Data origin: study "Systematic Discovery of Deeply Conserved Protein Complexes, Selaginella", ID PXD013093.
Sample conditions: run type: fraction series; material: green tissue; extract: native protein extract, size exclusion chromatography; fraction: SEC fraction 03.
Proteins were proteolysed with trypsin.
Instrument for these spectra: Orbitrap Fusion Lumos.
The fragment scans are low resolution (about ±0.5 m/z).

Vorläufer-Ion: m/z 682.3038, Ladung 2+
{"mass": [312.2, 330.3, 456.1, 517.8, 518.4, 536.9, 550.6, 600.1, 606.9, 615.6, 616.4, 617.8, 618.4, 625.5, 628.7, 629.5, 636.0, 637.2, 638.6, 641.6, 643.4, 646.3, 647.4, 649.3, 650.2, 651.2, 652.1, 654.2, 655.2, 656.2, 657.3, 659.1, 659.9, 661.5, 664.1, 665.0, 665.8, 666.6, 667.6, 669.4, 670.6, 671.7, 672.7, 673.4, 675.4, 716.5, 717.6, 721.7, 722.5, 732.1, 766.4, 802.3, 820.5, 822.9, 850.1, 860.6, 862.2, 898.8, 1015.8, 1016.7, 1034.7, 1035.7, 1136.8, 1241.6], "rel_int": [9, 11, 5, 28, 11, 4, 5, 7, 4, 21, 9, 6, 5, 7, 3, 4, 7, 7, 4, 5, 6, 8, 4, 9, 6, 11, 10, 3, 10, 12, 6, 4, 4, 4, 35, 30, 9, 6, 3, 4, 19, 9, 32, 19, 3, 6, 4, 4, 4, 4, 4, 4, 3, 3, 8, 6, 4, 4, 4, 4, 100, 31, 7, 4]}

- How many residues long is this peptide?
  Peptide length = 13 residues.

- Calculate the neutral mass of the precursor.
  Using (m/z − 1.00728) × 2, the mass is 1362.593 Da.

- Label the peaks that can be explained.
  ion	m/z
y6	664.1
y10	1034.7
y10²⁺	517.8
y12²⁺ +SI	617.8
b3 +[Acetyl]-SSI	330.3
b6 +PSE	643.4
y6-H2O	646.3
b3-H2O	312.2
p-H2O²⁺	673.4
y10 M+1	1035.7

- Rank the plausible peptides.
  [Acetyl]-SSIPSEGDAESSR (98%)

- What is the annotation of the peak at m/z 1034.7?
  m/z 1034.7 corresponds to y10, i.e. the last 10 residues (PSEGDAESSR), charge 1+.

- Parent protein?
  Golgi apparatus membrane protein TVP15 (SELMODRAFT_178191, D8SA33), residues 2 to 14.

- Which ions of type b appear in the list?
  b3 and b6.

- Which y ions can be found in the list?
  y6, y10 and y12.